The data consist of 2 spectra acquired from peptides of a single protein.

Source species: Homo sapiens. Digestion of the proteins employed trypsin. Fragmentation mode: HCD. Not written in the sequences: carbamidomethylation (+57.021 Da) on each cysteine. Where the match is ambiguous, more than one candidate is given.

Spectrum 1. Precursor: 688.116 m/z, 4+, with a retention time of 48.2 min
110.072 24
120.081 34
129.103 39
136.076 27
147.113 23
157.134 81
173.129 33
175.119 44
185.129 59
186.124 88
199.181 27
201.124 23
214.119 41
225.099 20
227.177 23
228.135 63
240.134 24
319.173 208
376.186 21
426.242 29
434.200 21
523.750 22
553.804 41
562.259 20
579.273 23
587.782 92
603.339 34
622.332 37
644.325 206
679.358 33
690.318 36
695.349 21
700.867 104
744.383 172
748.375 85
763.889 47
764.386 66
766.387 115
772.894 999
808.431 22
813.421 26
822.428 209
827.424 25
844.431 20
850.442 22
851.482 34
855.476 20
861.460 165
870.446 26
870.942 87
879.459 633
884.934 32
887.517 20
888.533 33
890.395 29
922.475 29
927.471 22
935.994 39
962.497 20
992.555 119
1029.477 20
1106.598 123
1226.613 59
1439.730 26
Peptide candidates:
1. ALVSHNGSLINVGSLLQRAEQQDSGR (near certain)
Assignments:
110.072 24 H immonium
120.081 34 ?
129.103 39 ?
136.076 27 ?
147.113 23 ?
157.134 81 a2
173.129 33 int(SL-CO)
175.119 44 y1
185.129 59 b2
186.124 88 int(NV-CO)
199.181 27 int(LI-CO)
201.124 23 int(SL)
214.119 41 int(NV)
225.099 20 int(SH)
227.177 23 int(LI)
228.135 63 int(IN)
240.134 24 ?
319.173 208 y3
376.186 21 ?
426.242 29 ?
434.200 21 y4
523.750 22 y9^2
553.804 41 b11^2
562.259 20 y5
579.273 23 y10-NH3^2
587.782 92 y10^2
603.339 34 b12^2
622.332 37 b6
644.325 206 y11^2
679.358 33 b7
690.318 36 y6
695.349 21 ?
700.867 104 y12^2
744.383 172 y13^2
748.375 85 b8-H2O
763.889 47 y14-H2O^2
764.386 66 y14-NH3^2
766.387 115 b8
772.894 999 y14^2
808.431 22 ?
813.421 26 y15-H2O^2
822.428 209 y15^2
827.424 25 ?
844.431 20 ?
850.442 22 ?
851.482 34 ?
855.476 20 ?
861.460 165 b9-H2O
870.446 26 y16-H2O^2
870.942 87 y16-NH3^2
879.459 633 ?
884.934 32 ?
887.517 20 ?
888.533 33 ?
890.395 29 y8
922.475 29 ?
927.471 22 y17-NH3^2
935.994 39 y17^2
962.497 20 ?
992.555 119 b10
1029.477 20 y9-NH3
1106.598 123 b11
1226.613 59 ?
1439.730 26 ?

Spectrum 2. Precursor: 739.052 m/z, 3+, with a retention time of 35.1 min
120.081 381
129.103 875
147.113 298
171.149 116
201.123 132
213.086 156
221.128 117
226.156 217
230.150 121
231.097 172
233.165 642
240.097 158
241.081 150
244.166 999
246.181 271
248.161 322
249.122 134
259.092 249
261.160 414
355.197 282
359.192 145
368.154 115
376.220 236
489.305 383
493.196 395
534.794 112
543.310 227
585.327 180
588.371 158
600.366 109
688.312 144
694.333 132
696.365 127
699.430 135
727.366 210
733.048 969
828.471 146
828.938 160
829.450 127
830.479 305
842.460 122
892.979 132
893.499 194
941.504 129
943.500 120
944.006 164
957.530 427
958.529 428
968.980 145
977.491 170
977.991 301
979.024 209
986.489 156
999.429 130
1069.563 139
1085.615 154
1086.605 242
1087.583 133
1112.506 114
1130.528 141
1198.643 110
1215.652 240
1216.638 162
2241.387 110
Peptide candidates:
1. EEATKEEEAIKEEVVKEPK (near certain)
Assignments:
120.081 381 ?
129.103 875 y1-H2O
147.113 298 y1
171.149 116 ?
201.123 132 ?
213.086 156 ?
221.128 117 ?
226.156 217 y2-H2O
230.150 121 int(TK)
231.097 172 a2
233.165 642 ?
240.097 158 ?
241.081 150 b2-H2O
244.166 999 y2
246.181 271 ?
248.161 322 ?
249.122 134 ?
259.092 249 b2
261.160 414 ?
355.197 282 y3-H2O
359.192 145 int(TKE)
368.154 115 ?
376.220 236 ?
489.305 383 ?
493.196 395 ?
534.794 112 y9-NH3^2
543.310 227 y9^2
585.327 180 ?
588.371 158 ?
600.366 109 y5
688.312 144 b6
694.333 132 b12^2
696.365 127 ?
699.430 135 y6
727.366 210 ?
733.048 969 parent-H2O^3
828.471 146 y7
828.938 160 y14^2
829.450 127 ?
830.479 305 ?
842.460 122 ?
892.979 132 y15^2
893.499 194 ?
941.504 129 ?
943.500 120 y16^2
944.006 164 y16^2 M+1
957.530 427 y8
958.529 428 y8 M+1
968.980 145 ?
977.491 170 b17-H2O^2
977.991 301 b17-NH3^2
979.024 209 y17^2
986.489 156 b17^2
999.429 130 b9-H2O
1069.563 139 ?
1085.615 154 y9
1086.605 242 ?
1087.583 133 ?
1112.506 114 b10-H2O
1130.528 141 b10
1198.643 110 ?
1215.652 240 ?
1216.638 162 ?
2241.387 110 ?

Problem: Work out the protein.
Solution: Cell cycle and apoptosis regulator protein 2 (CCAR2, Q8N163).

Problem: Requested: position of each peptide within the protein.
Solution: EEATKEEEAIKEEVVKEPK (581-599), ALVSHNGSLINVGSLLQRAEQQDSGR (801-826).

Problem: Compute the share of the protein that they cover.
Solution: Sequence coverage: 45/923 residues, 5%.